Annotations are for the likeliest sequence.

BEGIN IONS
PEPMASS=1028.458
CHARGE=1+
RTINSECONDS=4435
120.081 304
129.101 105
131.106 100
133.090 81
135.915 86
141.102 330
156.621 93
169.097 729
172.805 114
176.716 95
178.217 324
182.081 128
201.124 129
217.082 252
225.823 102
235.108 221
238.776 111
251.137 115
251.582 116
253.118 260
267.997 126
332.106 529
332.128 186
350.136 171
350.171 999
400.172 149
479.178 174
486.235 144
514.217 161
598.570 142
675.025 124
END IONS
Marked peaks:
Imm-F	120.081
y1	182.081
b2	217.082
y2-H2O	235.108
y2	253.118
b3	332.106
internal DFS	350.136
y3	350.171
b4	479.178
Call: SEDFSLPAY
Conf.: firm, 99%
PTMs: none
Matched intensity: 45%
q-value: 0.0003
Order not fixed by the main ion series: S1-E2, S5-L6

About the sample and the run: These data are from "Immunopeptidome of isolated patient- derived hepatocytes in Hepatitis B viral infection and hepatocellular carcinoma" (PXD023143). The sample comes from Homo sapiens. Recorded for this sample: extract: HLA-I bound peptides (immunoprecipitation). No protease was added before measurement. MS instrument: Orbitrap Fusion Lumos | fragmentation: HCD.